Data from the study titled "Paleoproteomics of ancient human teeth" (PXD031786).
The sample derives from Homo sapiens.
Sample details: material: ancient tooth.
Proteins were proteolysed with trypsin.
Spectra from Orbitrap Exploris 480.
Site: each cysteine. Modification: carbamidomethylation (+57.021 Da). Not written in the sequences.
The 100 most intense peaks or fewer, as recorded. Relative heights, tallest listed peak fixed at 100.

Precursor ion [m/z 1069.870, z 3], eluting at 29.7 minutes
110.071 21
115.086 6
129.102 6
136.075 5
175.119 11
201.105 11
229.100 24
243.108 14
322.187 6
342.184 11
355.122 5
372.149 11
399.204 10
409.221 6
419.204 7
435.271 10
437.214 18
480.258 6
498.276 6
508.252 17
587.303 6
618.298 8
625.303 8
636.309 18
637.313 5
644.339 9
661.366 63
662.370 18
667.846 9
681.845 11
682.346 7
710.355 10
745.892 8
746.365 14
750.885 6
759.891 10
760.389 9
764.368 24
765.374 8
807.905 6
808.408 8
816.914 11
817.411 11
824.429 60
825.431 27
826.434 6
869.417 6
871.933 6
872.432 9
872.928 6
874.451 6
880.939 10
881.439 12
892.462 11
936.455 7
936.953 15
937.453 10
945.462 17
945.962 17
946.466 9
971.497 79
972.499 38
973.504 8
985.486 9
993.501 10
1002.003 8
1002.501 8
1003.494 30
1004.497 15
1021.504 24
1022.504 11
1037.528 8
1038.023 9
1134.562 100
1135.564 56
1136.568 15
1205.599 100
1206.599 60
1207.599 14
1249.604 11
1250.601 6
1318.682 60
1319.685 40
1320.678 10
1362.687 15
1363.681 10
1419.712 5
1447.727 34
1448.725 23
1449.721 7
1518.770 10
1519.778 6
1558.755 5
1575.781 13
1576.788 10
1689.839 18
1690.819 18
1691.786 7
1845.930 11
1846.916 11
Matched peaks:
175.119,y_1 +R
322.187,y_2 +F
435.271,y_3 +L
661.366,y_5 +PE
824.429,y_6 +Y
971.497,y_7 +F
1134.562,y_8 +Y
1205.599,y_9 +A
1318.682,y_10 +L
1447.727,y_11 +E
1575.781,y_12 +Q
1689.839,y_13 +N
1845.930,y_15 +GV
437.214,b_4
508.252,b_5 +A
636.309,b_6 +Q
764.368,b_7 +Q
892.462,b_8 +K
1021.504,b_9 +E
1249.604,b_11 +PM
625.303,b_11^2
1362.687,b_12 +I
681.845,b_12^2
1419.712,b_13 +G
710.355,b_13^2
1518.770,b_14 +V
759.891,b_14^2
816.914,b_15^2 +N
880.939,b_16^2 +Q
945.462,b_17^2 +E
1002.003,b_18^2 +L
1037.528,b_19^2 +A
644.339,y_5-17
1558.755,y_12-17
419.204,b_4-18
618.298,b_6-18
746.365,b_7-18
874.451,b_8-18
1003.494,b_9-18
750.885,b_14-18^2
807.905,b_15-18^2
871.933,b_16-18^2
872.432,b_16-17^2
936.455,b_17-18^2
936.953,b_17-17^2
409.221,a_4
480.258,a_5
201.105,int PM-28
229.100,int PM
243.108,int NQ
342.184,int PMI
372.149,int NQE
399.204,int PMIG
498.276,int PMIGV
110.071,immonium H
136.075,immonium Y
637.313,b_6 iso1
662.370,y_5 iso1
682.346,b_12^2 iso1
760.389,b_14^2 iso1
765.374,b_7 iso1
808.408,b_15-18^2 iso1
817.411,b_15^2 iso1
825.431,y_6 iso1
826.434,y_6 iso2
872.928,b_16-17^2 iso1
881.439,b_16^2 iso1
937.453,b_17-17^2 iso1
945.962,b_17^2 iso1
946.466,b_17^2 iso2
972.499,y_7 iso1
973.504,y_7 iso2
1002.501,b_18^2 iso1
1004.497,b_9-18 iso1
1022.504,b_9 iso1
1038.023,b_19^2 iso1
1135.564,y_8 iso1
1136.568,y_8 iso2
1206.599,y_9 iso1
1207.599,y_9 iso2
1250.601,b_11 iso1
1319.685,y_10 iso1
1320.678,y_10 iso2
1363.681,b_12 iso1
1448.725,y_11 iso1
1449.721,y_11 iso2
1519.778,b_14 iso1
1576.788,y_12 iso1
Sequence: EGIHAQQKEPMIGVNQELAYFYPELFR, probability 0.99
Mods: none; Explained intensity: 94%; Species: Bos taurus; Residues whose order the peaks leave open: E1-H4, P10-M11, P23-E24